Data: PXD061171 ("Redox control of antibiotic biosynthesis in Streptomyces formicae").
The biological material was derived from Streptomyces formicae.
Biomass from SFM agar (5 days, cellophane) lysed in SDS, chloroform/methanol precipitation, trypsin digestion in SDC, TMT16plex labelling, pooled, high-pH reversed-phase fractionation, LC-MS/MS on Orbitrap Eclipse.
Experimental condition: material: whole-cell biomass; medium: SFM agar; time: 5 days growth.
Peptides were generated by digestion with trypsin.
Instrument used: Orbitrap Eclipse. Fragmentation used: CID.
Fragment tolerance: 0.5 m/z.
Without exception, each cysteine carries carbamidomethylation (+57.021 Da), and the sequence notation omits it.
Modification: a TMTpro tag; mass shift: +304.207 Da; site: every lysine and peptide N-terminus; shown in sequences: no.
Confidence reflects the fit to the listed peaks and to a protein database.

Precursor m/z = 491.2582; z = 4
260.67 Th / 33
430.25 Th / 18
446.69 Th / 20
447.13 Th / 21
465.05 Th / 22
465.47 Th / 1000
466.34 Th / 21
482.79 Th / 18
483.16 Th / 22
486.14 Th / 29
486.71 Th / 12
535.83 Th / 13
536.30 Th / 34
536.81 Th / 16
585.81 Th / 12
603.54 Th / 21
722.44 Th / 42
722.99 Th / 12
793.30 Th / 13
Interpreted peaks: 486.14 y8^2, 536.30 y9^2
Call: DDEEVVLVDSRPER (confidence 0.60)
Observed mass: 1961.004 Da